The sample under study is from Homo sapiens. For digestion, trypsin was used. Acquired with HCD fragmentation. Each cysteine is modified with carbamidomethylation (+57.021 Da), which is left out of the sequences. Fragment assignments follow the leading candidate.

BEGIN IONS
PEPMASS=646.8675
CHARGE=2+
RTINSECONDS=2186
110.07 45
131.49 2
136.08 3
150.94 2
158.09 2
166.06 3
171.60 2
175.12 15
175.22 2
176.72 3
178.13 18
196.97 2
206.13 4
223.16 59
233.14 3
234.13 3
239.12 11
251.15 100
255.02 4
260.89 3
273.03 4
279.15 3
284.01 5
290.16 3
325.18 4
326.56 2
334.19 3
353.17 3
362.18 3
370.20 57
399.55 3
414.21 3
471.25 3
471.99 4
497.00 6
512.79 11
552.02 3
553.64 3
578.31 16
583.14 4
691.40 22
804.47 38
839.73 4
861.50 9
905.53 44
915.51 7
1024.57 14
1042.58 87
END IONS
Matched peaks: y1 (175.12) | y5 (578.31) | y6 (691.40) | y7 (804.47) | y8 (905.53) | y9 (1042.58) | b2 (251.15) | y1-NH3 (158.09) | y4-NH3 (414.21) | y9-H2O (1024.57) | y9-H2O++ (512.79) | b2-H2O (233.14) | b3-H2O (370.20) | b4-H2O (471.25) | a2 (223.16) | int. HT (239.12) | H immonium (110.07)
Interpretation: HLHTLIFNAAR
Posterior probability: 99%
Modified residues: none
Mass error: +4.3 ppm
From protein: 5'-nucleotidase domain-containing protein 3 (NT5DC3, Q86UY8)
Residues whose order the peaks leave open: H1-L2, F7-A10